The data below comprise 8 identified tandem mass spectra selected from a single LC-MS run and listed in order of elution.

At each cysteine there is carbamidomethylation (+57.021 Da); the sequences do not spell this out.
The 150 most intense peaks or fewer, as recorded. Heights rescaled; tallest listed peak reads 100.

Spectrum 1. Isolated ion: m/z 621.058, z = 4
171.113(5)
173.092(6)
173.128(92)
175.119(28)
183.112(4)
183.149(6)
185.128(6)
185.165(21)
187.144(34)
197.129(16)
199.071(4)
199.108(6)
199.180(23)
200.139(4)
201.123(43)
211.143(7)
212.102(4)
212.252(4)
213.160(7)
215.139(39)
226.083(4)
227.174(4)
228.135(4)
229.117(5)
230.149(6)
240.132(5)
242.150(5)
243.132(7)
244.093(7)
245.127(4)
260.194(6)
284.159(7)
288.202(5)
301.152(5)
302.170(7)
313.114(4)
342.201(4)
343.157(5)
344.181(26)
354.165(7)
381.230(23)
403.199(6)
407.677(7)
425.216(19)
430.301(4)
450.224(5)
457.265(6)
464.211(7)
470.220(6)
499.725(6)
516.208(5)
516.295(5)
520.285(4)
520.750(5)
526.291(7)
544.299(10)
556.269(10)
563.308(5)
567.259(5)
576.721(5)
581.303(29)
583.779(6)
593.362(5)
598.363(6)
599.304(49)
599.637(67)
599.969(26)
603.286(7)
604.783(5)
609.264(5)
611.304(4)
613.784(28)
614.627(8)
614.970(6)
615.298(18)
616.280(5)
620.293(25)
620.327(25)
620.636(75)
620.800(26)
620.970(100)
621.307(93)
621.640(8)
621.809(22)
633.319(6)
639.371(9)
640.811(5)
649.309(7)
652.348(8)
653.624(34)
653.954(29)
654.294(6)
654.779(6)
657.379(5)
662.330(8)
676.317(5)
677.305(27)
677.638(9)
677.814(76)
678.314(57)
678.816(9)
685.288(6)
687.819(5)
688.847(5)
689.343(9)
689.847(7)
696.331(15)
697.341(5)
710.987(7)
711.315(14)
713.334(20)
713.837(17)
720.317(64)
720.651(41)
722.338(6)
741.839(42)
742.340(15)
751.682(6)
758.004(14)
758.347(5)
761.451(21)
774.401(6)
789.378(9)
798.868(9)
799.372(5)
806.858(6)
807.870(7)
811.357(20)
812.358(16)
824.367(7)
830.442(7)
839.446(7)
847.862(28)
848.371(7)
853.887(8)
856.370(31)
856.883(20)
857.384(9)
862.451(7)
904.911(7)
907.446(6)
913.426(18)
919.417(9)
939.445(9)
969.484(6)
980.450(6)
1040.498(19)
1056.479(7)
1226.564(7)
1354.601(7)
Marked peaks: 173.092 internal AT | 173.128 a2 | 175.119 y1 | 183.112 b2-H2O | 187.144 internal TL-CO | 197.129 internal TL-H2O | 199.180 internal LL-CO | 201.123 b2 | 215.139 internal TL | 227.174 internal LL | 229.117 internal LD | 230.149 internal TK | 243.132 internal LE | 244.093 internal GAD | 245.127 y2-NH3 | 284.159 b3-H2O | 302.170 b3 | 342.201 internal LLD | 344.181 internal TLE | 425.216 y3 | 457.265 internal TLEL | 520.750 y9(2+) | 526.291 b5-H2O | 544.299 b5 | 556.269 y10(2+) | 581.303 y5 | 604.783 y11-H2O(2+) | 613.784 y11(2+) | 639.371 b6-H2O | 649.309 y12(2+) | 657.379 b6 | 677.814 y13(2+) | 678.314 y13(2+) 13C | 678.816 y13(2+) 13C2 | 696.331 y6 | 713.334 y14(2+) | 713.837 y14(2+) 13C | 741.839 y15(2+) | 742.340 y15(2+) 13C | 798.868 y16(2+) | 799.372 y16(2+) 13C | 811.357 y7 | 812.358 y7 13C | 847.862 y17-NH3(2+) | 848.371 y17-NH3(2+) 13C | 856.370 y17(2+) | 939.445 y8 | 1040.498 y9 | 1226.564 y11 | 1354.601 y13
Possible peptides:
* TVTLELLDNGAGADATKDDGVYSR [0.99]
Calculated monoisotopic mass: 2480.2031 Da | Organism: Homo sapiens | Neutral mass: 2480.203 Da

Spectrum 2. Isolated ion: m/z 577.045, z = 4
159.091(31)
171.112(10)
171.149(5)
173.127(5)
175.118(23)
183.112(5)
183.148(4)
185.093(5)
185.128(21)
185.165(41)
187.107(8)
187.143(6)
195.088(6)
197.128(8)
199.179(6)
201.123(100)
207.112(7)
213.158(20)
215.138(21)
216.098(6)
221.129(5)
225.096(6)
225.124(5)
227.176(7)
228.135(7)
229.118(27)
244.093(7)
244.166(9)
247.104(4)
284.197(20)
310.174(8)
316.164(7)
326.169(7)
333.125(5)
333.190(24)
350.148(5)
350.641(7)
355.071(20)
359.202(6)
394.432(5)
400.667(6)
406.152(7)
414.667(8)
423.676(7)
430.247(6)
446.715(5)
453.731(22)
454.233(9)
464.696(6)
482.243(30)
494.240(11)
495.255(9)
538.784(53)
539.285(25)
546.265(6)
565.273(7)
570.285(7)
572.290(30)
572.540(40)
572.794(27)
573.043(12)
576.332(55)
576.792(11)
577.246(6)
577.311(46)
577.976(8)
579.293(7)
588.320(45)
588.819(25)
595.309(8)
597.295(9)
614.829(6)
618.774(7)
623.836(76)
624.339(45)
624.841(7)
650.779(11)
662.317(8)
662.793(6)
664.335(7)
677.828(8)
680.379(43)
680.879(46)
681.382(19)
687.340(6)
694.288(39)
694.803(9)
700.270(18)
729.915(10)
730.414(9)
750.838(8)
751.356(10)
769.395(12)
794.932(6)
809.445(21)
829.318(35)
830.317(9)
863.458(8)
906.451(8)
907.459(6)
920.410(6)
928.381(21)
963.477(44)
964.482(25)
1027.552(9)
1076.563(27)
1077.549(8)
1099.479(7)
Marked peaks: 159.091 Imm-W | 171.112 internal AV | 185.128 internal LA | 185.165 internal VL-CO | 195.088 internal GH | 201.123 internal EV-CO | 213.158 internal VL | 216.098 internal NE-CO | 229.118 internal EV | 244.093 internal NE | 284.197 internal VLA | 316.164 y2-NH3 | 333.190 y2 | 350.148 b6-H2O(2+) | 350.641 b6-NH3(2+) | 414.667 b7-H2O(2+) | 423.676 b7(2+) | 453.731 y7(2+) | 454.233 y7(2+) 13C | 464.696 b8-NH3(2+) | 482.243 y8(2+) | 538.784 y9(2+) | 539.285 y9(2+) 13C | 565.273 b10(2+) | 572.290 precursor-H2O(4+) | 572.540 precursor-NH3(4+) | 572.794 precursor-NH3(4+) 13C | 573.043 precursor-NH3(4+) 13C2 | 576.792 precursor(4+) | 588.320 y10(2+) | 588.819 y10(2+) 13C | 614.829 y11-H2O(2+) | 623.836 y11(2+) | 624.339 y11(2+) 13C | 624.841 y11(2+) 13C2 | 680.379 y12(2+) | 680.879 y12(2+) 13C | 681.382 y12(2+) 13C2 | 700.270 b6-NH3 | 729.915 y13(2+) | 730.414 y13(2+) 13C | 769.395 y6 | 829.318 b7-NH3 | 830.317 b7-NH3 13C | 906.451 y7 | 907.459 y7 13C | 928.381 b8-NH3 | 963.477 y8 | 964.482 y8 13C | 1076.563 y9
Possible peptides:
* QGCKNEEVLAVLGHELGHWK as its M+1 isotope [0.90]
Calculated monoisotopic mass: 2303.1481 Da | Organism: Homo sapiens | Neutral mass: 2304.151 Da (M+1 peak)

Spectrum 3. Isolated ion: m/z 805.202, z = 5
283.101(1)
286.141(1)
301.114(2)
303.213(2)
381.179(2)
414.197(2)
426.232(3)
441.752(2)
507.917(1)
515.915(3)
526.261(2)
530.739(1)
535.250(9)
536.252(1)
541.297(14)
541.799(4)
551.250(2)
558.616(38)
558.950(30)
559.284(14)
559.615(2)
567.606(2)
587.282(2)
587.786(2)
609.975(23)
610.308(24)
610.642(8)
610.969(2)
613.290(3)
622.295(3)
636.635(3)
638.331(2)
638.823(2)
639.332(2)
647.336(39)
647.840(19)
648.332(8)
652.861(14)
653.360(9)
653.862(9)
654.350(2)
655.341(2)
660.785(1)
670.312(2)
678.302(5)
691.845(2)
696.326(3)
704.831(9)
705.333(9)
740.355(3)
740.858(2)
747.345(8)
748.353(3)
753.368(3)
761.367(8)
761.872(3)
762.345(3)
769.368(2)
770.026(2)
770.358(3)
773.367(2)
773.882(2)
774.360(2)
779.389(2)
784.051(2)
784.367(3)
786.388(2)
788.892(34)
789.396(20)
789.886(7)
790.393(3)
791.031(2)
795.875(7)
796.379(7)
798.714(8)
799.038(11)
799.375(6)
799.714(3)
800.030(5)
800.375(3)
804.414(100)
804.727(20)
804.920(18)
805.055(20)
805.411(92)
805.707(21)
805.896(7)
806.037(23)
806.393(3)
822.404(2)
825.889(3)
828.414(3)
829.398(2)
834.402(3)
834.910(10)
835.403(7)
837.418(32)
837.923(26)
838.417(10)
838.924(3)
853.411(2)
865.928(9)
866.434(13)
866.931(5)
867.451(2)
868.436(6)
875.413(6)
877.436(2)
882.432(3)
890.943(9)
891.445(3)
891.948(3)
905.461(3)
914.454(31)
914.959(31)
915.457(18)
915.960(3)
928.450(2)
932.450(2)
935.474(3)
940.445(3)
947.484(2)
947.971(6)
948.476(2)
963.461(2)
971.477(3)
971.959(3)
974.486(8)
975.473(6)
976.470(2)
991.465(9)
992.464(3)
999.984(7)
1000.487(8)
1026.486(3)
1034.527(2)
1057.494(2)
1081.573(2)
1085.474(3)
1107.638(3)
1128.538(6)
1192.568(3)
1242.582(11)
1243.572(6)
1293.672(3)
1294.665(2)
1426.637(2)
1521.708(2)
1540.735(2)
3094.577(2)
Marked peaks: 283.101 internal EGN-H2O | 301.114 internal EGN | 303.213 y2 | 381.179 internal PPAD | 414.197 internal VAEN | 426.232 internal PSIQ | 526.261 y15(3+) | 535.250 internal PGPPAD | 536.252 internal PGPPAD 13C | 541.297 y10(2+) | 541.799 y10(2+) 13C | 558.616 y16(3+) | 558.950 y16(3+) 13C | 559.284 y16(3+) 13C2 | 559.615 y16(3+) 13C3 | 609.975 y18(3+) | 610.308 y18(3+) 13C | 610.642 y18(3+) 13C2 | 638.331 y12-H2O(2+) | 638.823 y12-NH3(2+) | 647.336 y12(2+) | 647.840 y12(2+) 13C | 670.312 b13(2+) | 696.326 y13-NH3(2+) | 704.831 b14-H2O(2+) | 705.333 b14-H2O(2+) 13C | 740.355 y14(2+) | 740.858 y14(2+) 13C | 761.367 b15-H2O(2+) | 761.872 b15-H2O(2+) 13C | 788.892 y15(2+) | 789.396 y15(2+) 13C | 825.889 b16-NH3(2+) | 828.414 y16-H2O(2+) | 834.402 b16(2+) | 834.910 b16(2+) 13C | 837.418 y16(2+) | 837.923 y16(2+) 13C | 838.417 y16(2+) 13C2 | 838.924 y16(2+) 13C3 | 865.928 y17(2+) | 866.434 y17(2+) 13C | 866.931 y17(2+) 13C2 | 882.432 b17-NH3(2+) | 890.943 b17(2+) | 891.445 b17(2+) 13C | 891.948 b17(2+) 13C2 | 905.461 y18-H2O(2+) | 914.454 y18(2+) | 914.959 y18(2+) 13C | 915.457 y18(2+) 13C2 | 915.960 y18(2+) 13C3 | 928.450 b9 | 947.484 b18(2+) | 971.477 y19(2+) | 991.465 y20-NH3(2+) | 999.984 y20(2+) | 1000.487 y20(2+) 13C | 1081.573 y10 | 1128.538 b11 | 1242.582 b12 | 1293.672 y12 | 1294.665 y12 13C | 1426.637 b14 | 1521.708 b15-H2O
Possible peptides:
* SEGTFGIHVAENPSIQLLEGNPGPPADPDGGPRPQADRK as its M+1 isotope [0.90]
Calculated monoisotopic mass: 4019.9726 Da | Organism: Homo sapiens | Neutral mass: 4020.974 Da (M+1 peak)

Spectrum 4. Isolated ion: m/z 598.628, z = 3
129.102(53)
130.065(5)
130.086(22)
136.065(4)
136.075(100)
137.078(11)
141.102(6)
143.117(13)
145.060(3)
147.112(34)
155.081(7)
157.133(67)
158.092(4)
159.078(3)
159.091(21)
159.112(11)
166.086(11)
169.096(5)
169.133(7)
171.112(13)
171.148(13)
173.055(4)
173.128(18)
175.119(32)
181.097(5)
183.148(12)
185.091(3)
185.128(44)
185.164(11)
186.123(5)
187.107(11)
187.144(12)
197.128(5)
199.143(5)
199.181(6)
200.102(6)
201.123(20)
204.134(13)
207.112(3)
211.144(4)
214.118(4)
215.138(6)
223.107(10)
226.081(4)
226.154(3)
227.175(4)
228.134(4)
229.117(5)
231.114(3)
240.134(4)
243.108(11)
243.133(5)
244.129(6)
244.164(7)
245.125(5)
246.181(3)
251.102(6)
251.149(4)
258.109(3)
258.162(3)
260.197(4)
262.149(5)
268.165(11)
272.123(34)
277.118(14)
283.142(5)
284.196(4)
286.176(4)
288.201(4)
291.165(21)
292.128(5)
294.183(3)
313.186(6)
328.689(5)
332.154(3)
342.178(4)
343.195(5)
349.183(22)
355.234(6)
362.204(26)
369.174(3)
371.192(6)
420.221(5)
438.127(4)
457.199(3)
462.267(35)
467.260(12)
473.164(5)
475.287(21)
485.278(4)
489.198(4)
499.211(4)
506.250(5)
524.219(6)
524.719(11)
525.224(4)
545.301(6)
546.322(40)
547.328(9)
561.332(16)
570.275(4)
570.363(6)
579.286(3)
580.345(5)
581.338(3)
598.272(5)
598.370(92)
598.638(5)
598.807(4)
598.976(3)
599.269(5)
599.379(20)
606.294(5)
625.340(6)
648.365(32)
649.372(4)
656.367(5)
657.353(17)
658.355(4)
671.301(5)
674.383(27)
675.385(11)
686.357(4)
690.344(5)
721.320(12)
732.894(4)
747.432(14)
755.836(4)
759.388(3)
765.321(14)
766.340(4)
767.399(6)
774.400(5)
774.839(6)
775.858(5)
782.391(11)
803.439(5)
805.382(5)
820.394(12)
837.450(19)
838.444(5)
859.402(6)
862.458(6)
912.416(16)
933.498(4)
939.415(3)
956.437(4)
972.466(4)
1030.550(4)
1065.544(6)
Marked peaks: 129.102 y1-H2O | 130.086 y1-NH3 | 136.075 Imm-Y | 137.078 Imm-Y 13C | 145.060 a2 | 147.112 y1 | 173.055 b2 | 186.123 y2-H2O | 187.107 y2-NH3 | 204.134 y2 | 244.129 a3 | 272.123 b3 | 291.165 y3 | 313.186 internal VVN | 328.689 y7-H2O(2+) | 342.178 internal VNQ | 343.195 a4 | 362.204 y4 | 371.192 b4 | 467.260 y9-NH3(2+) | 473.164 internal NQDD | 475.287 y5 | 546.322 y6 | 547.328 y6 13C | 579.286 y16(3+) | 656.367 y7-H2O | 657.353 y7-NH3 | 658.355 y7-NH3 13C | 674.383 y7 | 675.385 y7 13C | 837.450 y8 | 933.498 y9-NH3 | 939.415 b9-NH3 | 956.437 b9 | 1065.544 y10
Possible peptides:
* GDVVNQDDLYQALASGK as its M+1 isotope [0.90]
Calculated monoisotopic mass: 1791.8639 Da | Organism: Homo sapiens | Neutral mass: 1792.862 Da (M+1 peak)

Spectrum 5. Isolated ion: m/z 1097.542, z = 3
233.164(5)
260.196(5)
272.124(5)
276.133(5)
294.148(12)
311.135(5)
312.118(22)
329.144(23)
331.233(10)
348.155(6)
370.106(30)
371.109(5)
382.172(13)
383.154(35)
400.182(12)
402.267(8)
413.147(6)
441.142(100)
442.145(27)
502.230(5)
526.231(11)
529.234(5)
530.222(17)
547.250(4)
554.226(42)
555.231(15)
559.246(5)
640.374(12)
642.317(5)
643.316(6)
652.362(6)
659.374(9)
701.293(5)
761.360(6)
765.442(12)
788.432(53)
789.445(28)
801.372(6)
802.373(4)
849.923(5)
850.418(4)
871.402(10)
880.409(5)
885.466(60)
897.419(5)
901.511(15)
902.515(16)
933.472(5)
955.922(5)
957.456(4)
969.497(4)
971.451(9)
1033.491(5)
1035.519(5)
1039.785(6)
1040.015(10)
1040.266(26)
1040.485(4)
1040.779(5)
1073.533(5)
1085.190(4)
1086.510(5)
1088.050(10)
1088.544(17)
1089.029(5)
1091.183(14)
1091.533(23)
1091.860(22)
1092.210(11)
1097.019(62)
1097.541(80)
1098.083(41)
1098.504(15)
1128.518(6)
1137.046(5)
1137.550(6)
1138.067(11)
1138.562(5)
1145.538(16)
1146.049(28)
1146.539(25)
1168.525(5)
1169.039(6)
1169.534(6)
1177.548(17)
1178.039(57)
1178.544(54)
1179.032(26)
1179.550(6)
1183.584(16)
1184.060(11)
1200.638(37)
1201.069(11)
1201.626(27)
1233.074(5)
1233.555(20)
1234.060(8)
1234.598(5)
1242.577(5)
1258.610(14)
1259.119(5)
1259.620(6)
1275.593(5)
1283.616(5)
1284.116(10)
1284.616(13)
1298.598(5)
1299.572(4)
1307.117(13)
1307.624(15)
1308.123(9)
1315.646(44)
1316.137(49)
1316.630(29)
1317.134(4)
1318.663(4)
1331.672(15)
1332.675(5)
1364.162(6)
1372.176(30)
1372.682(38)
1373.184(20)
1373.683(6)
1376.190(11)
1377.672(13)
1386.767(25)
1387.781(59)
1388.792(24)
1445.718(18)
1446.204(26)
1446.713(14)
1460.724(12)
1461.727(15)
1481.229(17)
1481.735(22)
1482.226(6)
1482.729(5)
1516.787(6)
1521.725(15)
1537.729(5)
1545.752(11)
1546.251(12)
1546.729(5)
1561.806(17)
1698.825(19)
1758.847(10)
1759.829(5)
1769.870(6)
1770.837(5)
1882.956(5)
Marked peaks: 260.196 y2 | 272.124 internal AEA | 311.135 b3-H2O | 312.118 b3-NH3 | 329.144 b3 | 331.233 y3 | 348.155 internal EAF | 382.172 b4-H2O | 383.154 b4-NH3 | 400.182 b4 | 402.267 y4 | 529.234 b5-H2O | 530.222 b5-NH3 | 547.250 b5 | 642.317 b6-H2O | 643.316 b6-NH3 | 659.374 y7 | 849.923 y16(2+) | 850.418 y16(2+) 13C | 871.402 b8-NH3 | 901.511 y9 | 902.515 y9 13C | 933.472 y18-NH3(2+) | 971.451 b17-NH3(2+) | 1091.183 precursor-H2O(3+) | 1091.533 precursor-NH3(3+) | 1091.860 precursor-NH3(3+) 13C | 1145.538 b10 | 1146.539 b10 13C | 1200.638 y12 | 1242.577 b22-H2O(2+) | 1258.610 y23(2+) | 1259.119 y23(2+) 13C | 1259.620 y23(2+) 13C2 | 1307.117 b23-H2O(2+) | 1307.624 b23-H2O(2+) 13C | 1308.123 b23-H2O(2+) 13C2 | 1315.646 y24(2+) | 1316.137 y24(2+) 13C | 1316.630 y24(2+) 13C2 | 1317.134 y24(2+) 13C3 | 1331.672 y13 | 1332.675 y13 13C | 1372.176 y25(2+) | 1372.682 y25(2+) 13C | 1373.184 y25(2+) 13C2 | 1373.683 y25(2+) 13C3 | 1445.718 y26(2+) | 1460.724 y14 | 1461.727 y14 13C | 1481.229 y27(2+) | 1481.735 y27(2+) 13C | 1482.226 y27(2+) 13C2 | 1482.729 y27(2+) 13C3 | 1545.752 y28(2+) | 1546.251 y28(2+) 13C | 1698.825 y16 | 1769.870 y17 | 1882.956 y18
Possible peptides:
* QAEAFLNNQEYVLAHTEMPTTLEGAEAAIK as its M+1 isotope [0.90]
Calculated monoisotopic mass: 3288.5973 Da | Organism: Homo sapiens | Neutral mass: 3289.604 Da (M+1 peak)

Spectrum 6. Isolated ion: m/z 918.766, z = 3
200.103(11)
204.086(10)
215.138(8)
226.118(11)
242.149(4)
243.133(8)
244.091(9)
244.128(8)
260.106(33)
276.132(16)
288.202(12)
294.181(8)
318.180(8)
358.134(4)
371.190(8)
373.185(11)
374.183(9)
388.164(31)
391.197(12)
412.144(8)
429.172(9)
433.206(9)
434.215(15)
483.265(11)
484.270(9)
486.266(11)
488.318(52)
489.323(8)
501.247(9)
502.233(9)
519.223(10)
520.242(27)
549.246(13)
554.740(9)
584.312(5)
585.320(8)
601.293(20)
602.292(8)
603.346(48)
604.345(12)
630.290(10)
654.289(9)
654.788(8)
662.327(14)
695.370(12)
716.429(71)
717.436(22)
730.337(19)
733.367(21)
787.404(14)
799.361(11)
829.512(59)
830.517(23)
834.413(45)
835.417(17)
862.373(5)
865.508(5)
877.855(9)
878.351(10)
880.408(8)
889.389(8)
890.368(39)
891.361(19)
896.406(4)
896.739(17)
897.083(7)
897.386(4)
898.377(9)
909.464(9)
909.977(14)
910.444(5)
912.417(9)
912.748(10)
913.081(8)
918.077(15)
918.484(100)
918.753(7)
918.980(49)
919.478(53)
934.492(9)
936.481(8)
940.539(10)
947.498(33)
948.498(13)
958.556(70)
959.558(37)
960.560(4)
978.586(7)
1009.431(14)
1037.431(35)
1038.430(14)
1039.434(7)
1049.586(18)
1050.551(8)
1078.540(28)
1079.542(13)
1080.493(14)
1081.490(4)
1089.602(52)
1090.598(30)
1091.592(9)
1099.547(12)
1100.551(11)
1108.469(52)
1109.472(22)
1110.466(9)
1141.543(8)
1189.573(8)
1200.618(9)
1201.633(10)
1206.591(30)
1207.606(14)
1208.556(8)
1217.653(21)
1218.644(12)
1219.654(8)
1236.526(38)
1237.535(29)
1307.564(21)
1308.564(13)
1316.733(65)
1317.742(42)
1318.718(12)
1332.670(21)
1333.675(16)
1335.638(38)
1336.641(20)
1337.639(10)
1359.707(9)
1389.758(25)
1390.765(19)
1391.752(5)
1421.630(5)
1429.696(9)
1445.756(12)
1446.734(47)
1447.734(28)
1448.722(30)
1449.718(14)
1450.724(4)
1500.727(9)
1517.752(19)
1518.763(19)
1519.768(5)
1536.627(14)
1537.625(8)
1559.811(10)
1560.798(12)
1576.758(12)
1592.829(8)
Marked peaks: 200.103 internal AQ | 215.138 internal EL-CO | 243.133 internal EL | 244.091 internal DQ | 260.106 internal QM | 288.202 y2 | 358.134 internal NDQ | 373.185 b3 | 429.172 internal QAND | 486.266 b4 | 488.318 y4 | 489.323 y4 13C | 502.233 internal QMEI | 519.223 b8(2+) | 554.740 b9(2+) | 601.293 b5 | 602.292 b5 13C | 603.346 y5 | 604.345 y5 13C | 654.289 b11(2+) | 654.788 b11(2+) 13C | 716.429 y6 | 717.436 y6 13C | 730.337 b6 | 829.512 y7 | 830.517 y7 13C | 862.373 a7 | 890.368 b7 | 898.377 b15(2+) | 912.417 precursor-H2O(3+) | 912.748 precursor-H2O(3+) 13C | 913.081 precursor-H2O(3+) 13C2 | 940.539 y8-H2O | 958.556 y8 | 959.558 y8 13C | 960.560 y8 13C2 | 1037.431 b8 | 1038.430 b8 13C | 1039.434 b8 13C2 | 1089.602 y9 | 1090.598 y9 13C | 1091.592 y9 13C2 | 1108.469 b9 | 1109.472 b9 13C | 1110.466 b9 13C2 | 1200.618 y10-NH3 | 1217.653 y10 | 1236.526 b10 | 1237.535 b10 13C | 1307.564 b11 | 1308.564 b11 13C | 1332.670 y11 | 1333.675 y11 13C | 1421.630 b12 | 1429.696 y12-NH3 | 1446.734 y12 | 1447.734 y12 13C | 1500.727 y13-NH3 | 1517.752 y13 | 1518.763 y13 13C | 1519.768 y13 13C2 | 1536.627 b13 | 1537.625 b13 13C
Possible peptides:
* SRELDECFAQANDQMEILDSLIR as its M+1 isotope [0.90]
Calculated monoisotopic mass: 2752.2796 Da | Organism: Homo sapiens | Neutral mass: 2753.276 Da (M+1 peak)

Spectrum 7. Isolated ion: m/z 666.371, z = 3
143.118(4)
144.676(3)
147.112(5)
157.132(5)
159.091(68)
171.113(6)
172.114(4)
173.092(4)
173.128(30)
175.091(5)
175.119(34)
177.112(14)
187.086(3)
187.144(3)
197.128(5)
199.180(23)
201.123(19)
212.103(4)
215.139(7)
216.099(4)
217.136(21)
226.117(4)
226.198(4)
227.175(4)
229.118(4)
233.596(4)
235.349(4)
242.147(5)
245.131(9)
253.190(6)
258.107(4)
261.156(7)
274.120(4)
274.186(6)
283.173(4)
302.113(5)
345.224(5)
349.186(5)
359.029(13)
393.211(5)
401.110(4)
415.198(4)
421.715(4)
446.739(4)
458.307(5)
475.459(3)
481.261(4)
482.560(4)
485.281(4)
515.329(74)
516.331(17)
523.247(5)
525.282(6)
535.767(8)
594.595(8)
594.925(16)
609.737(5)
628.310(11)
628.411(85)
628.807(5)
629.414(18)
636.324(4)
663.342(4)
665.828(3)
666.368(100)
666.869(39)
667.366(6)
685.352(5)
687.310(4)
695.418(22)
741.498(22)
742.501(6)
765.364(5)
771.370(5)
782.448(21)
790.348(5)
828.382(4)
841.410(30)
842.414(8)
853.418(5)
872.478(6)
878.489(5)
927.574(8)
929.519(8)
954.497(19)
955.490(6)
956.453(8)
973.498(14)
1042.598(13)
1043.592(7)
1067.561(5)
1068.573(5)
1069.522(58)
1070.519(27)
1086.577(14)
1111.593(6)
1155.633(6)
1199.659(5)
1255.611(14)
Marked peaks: 143.118 internal LG-CO | 159.091 Imm-W | 171.113 internal LG | 175.119 y1 | 199.180 internal LL-CO | 201.123 internal ID-CO | 227.175 internal LL | 229.118 internal ID | 242.147 b2 | 258.107 internal QE | 274.120 internal DW-CO | 274.186 y2 | 302.113 internal DW | 345.224 y3 | 415.198 internal IDW | 458.307 y4 | 515.329 y5 | 516.331 y5 13C | 628.310 b10(2+) | 628.411 y6 | 628.807 b10(2+) 13C | 629.414 y6 13C | 741.498 y7 | 742.501 y7 13C | 841.410 b7 | 842.414 b7 13C | 927.574 y8 | 954.497 b8 | 1042.598 y9 | 1043.592 y9 13C | 1069.522 b9 | 1070.519 b9 13C | 1255.611 b10
Possible peptides:
* IQDRQEAIDWLLGLAVR as its M+1 isotope [0.90]
Calculated monoisotopic mass: 1995.0902 Da | Organism: Homo sapiens | Neutral mass: 1996.091 Da (M+1 peak)

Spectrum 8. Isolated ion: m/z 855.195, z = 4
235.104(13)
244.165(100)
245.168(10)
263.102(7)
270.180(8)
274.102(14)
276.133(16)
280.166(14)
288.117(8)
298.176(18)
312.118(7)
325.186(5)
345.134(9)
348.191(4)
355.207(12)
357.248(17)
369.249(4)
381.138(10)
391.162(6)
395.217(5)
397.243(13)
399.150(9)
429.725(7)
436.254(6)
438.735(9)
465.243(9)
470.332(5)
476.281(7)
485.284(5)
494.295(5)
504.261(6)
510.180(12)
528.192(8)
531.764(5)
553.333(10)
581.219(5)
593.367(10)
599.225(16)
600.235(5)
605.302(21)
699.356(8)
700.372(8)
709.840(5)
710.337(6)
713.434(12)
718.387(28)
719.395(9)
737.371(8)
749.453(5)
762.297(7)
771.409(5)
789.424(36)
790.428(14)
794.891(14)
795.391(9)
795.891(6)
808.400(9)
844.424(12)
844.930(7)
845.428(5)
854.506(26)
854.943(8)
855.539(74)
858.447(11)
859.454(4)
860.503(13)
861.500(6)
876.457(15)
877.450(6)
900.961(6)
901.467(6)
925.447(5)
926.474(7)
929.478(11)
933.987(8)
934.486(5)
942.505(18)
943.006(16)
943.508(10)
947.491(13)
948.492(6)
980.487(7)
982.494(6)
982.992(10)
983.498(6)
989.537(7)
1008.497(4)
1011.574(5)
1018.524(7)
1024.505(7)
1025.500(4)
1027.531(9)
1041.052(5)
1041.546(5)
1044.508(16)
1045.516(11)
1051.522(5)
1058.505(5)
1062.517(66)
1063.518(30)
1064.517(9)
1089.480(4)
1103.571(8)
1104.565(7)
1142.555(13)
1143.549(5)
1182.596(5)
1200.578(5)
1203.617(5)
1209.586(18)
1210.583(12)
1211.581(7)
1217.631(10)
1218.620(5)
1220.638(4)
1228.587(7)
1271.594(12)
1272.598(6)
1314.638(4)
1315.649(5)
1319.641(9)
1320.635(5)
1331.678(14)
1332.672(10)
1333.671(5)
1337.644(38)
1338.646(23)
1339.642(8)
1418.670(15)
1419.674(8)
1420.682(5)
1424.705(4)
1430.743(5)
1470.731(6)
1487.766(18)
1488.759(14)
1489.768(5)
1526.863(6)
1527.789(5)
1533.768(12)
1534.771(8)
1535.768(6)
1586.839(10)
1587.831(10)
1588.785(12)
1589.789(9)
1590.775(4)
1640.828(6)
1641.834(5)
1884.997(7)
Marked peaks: 244.165 y2 | 245.168 y2 13C | 263.102 internal DF | 270.180 internal IVG | 274.102 internal SAD | 276.133 internal FQ | 280.166 internal PSI-H2O | 298.176 internal PSI | 325.186 internal QPV | 357.248 y3 | 369.249 internal IVGV | 391.162 internal DFQ | 395.217 b7(2+) | 397.243 internal VPSI | 429.725 b8-H2O(2+) | 438.735 b8(2+) | 465.243 b9-H2O(2+) | 470.332 y4 | 494.295 internal PVPSI | 504.261 internal FGWL | 531.764 b10(2+) | 553.333 internal PSIVGV | 593.367 internal PVPSIV | 605.302 b5 | 700.372 b6-H2O | 713.434 y6 | 718.387 b6 | 719.395 b6 13C | 771.409 b7-H2O | 789.424 b7 | 790.428 b7 13C | 854.943 precursor(4+) | 858.447 b8-H2O | 859.454 b8-H2O 13C | 860.503 y7 | 861.500 y7 13C | 876.457 b8 | 929.478 b9-H2O | 933.987 y17-NH3(2+) | 934.486 y17-NH3(2+) 13C | 942.505 y17(2+) | 943.006 y17(2+) 13C | 943.508 y17(2+) 13C2 | 947.491 b9 | 948.492 b9 13C | 989.537 y8 | 1044.508 b10-H2O | 1045.516 b10-H2O 13C | 1062.517 b10 | 1063.518 b10 13C | 1064.517 b10 13C2 | 1209.586 b11 | 1210.583 b11 13C | 1211.581 b11 13C2 | 1217.631 y10 | 1314.638 y11-NH3 | 1315.649 y11-NH3 13C | 1319.641 b12-H2O | 1320.635 b12-H2O 13C | 1331.678 y11 | 1332.672 y11 13C | 1333.671 y11 13C2 | 1337.644 b12 | 1338.646 b12 13C | 1339.642 b12 13C2 | 1430.743 y12 | 1470.731 y13-NH3 | 1487.766 y13 | 1488.759 y13 13C | 1489.768 y13 13C2 | 1527.789 y28(2+) | 1533.768 b14 | 1534.771 b14 13C | 1535.768 b14 13C2 | 1586.839 y14 | 1587.831 y14 13C
Possible peptides:
* HPQELLASADFQPVPSIVGVNNNEFGWLIPK as its M+1 isotope [0.90]
Calculated monoisotopic mass: 3415.7565 Da | Organism: Homo sapiens | Neutral mass: 3416.751 Da (M+1 peak)

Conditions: Taxon: Homo sapiens. Experimental condition: material: colon mucosal biopsy (sigmoid colon); clinical group: healthy; treatment: RNAlater; time: 0 min before stabilization; method: label-free nanoLC-MS/MS, Q Exactive Plus, positive HCD. The digest was prepared with trypsin. The spectra were recorded with HCD fragmentation.